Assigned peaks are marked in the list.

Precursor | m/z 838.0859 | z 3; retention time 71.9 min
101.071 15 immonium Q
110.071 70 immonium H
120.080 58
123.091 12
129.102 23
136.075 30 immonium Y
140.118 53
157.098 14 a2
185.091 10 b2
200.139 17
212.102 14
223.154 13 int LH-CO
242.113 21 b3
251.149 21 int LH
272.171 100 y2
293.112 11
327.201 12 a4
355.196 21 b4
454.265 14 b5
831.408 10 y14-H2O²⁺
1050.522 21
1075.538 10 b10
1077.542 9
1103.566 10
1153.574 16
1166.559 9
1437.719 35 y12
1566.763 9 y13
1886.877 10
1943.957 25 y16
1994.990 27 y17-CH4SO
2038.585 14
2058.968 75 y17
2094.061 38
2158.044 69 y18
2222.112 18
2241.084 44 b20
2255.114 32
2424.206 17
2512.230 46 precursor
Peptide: SPGLVDYTLEPLHM[+15.9949]LVESQDPR
Chance of being right: 90%
Mods: oxidation on M14
Molecular formula: C110H174N28O37S
Monoisotopic mass: 2511.2315 Da
Bonds covered: 8 of 21
Observed mass: 2511.236 Da

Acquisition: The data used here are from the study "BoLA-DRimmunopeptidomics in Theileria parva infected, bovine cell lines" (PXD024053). organism=Bos taurus. Protease treatment was omitted before the peptides were measured.